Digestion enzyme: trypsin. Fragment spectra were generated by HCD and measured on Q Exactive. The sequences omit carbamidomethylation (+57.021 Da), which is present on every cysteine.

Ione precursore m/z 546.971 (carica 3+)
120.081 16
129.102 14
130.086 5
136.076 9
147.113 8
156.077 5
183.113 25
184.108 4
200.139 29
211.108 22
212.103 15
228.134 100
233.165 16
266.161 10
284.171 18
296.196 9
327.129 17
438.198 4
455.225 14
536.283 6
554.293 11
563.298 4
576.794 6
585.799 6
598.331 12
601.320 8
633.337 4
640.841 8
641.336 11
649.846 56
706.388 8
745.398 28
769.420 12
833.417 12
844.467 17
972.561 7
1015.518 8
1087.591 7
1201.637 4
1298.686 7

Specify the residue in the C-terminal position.
Lysine [K].

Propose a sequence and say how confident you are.
LNIPNDKVFSNLHK
ID confidence: near certain

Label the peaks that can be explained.
147.113 is y1; 284.171 is y2; 598.331 is y5; 745.398 is y6; 844.467 is y7; 972.561 is y8; 1087.591 is y9; 1201.637 is y10; 601.320 is y10^2+; 1298.686 is y11; 649.846 is y11^2+; 706.388 is y12^2+; 228.134 is b2; 129.102 is y1-18; 130.086 is y1-17; 266.161 is y2-18; 640.841 is y11-18^2+; 641.336 is y11-17^2+; 211.108 is b2-17; 200.139 is a2; 184.108 is int. PN-28; 212.103 is int. PN; 327.129 is int. PND; 455.225 is int. PNDK; 554.293 is int. PNDKV; 120.081 is Imm-F

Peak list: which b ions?
b2.

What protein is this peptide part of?
Beta-ketoacyl-[acyl-carrier-protein] synthase III (fabH, A3DDZ1, Acetivibrio thermocellus), residues 270 to 283.